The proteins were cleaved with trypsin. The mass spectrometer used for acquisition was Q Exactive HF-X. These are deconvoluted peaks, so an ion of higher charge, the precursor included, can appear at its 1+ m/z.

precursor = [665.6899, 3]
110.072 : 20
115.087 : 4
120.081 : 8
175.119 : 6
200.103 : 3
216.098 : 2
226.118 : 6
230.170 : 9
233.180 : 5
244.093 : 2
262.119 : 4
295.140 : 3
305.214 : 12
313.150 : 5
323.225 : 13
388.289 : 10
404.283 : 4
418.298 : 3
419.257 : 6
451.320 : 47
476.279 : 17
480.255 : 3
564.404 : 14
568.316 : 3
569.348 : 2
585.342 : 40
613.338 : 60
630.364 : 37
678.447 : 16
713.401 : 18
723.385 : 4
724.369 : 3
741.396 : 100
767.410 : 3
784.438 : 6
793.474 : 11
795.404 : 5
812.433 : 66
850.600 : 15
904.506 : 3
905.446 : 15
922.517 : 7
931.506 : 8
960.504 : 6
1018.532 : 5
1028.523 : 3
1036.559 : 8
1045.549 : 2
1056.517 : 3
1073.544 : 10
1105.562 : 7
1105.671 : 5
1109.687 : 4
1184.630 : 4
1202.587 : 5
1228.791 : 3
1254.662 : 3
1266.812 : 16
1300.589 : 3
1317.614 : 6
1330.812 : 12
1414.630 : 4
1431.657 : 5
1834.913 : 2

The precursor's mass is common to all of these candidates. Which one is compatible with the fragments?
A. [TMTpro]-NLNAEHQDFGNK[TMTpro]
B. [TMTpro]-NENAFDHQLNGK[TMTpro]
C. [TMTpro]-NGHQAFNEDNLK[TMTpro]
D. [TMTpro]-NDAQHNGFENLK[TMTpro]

[TMTpro]-NGHQAFNEDNLK[TMTpro], listed as C. Matches (b and y ions) = 2 for A, 2 for B, 17 for C and 6 for D.

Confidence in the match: 99%
Labelled peaks:
451.320,y1
564.404,y2
678.447,y3
793.474,y4
922.517,y5
1036.559,y6
1254.662,y8
419.257,b1
476.279,b2
613.338,b3
741.396,b4
812.433,b5
480.255,b6^2
1073.544,b7
1202.587,b8
1317.614,b9
1431.657,b10
904.506,y5-H2O
723.385,b4-H2O
724.369,b4-NH3
795.404,b5-NH3
1056.517,b7-NH3
1300.589,b9-NH3
1414.630,b10-NH3
585.342,a3
713.401,a4
784.438,a5
1045.549,a7
200.103,int QA
216.098,int NE-CO
244.093,int NE
262.119,int FN
110.072,immonium H
120.081,immonium F
305.214,whole tag